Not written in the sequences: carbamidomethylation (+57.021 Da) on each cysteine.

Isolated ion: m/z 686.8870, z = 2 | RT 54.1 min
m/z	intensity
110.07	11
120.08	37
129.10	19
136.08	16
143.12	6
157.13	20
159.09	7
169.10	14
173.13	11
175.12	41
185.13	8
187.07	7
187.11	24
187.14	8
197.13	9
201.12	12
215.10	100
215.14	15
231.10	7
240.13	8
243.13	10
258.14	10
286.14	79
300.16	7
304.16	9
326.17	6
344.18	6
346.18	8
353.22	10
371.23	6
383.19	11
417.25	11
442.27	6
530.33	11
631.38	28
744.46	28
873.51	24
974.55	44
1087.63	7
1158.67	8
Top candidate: VDALTELTLLER, 99%
Molecular formula: C60H105N15O21
Calculated monoisotopic mass: 1371.7609 Da
Precursor error: -1.1 ppm
Cleavages seen: 10 of 11
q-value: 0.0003
Measured neutral mass: 1371.759 Da
Residues the ladder does not order: V1-D2
Ion assignments:
175.12 y1
304.16 y2
417.25 y3
530.33 y4
631.38 y5
744.46 y6
873.51 y7
974.55 y8
1087.63 y9
1158.67 y10
215.10 b2
286.14 b3
187.11 a2
258.14 a3
157.13 int AL-CO
185.13 int AL
187.07 int DA
187.14 int LT-CO
197.13 int LT-H2O
215.14 int LT
231.10 int TE
243.13 int EL
300.16 int DAL
326.17 int LTE-H2O
344.18 int LTE

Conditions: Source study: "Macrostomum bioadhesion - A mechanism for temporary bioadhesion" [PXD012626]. Species sampled: Macrostomum lignano. Sample details: strain: DV1. Proteolysis was carried out with trypsin. MS2 spectra: HCD, acquired on Q Exactive.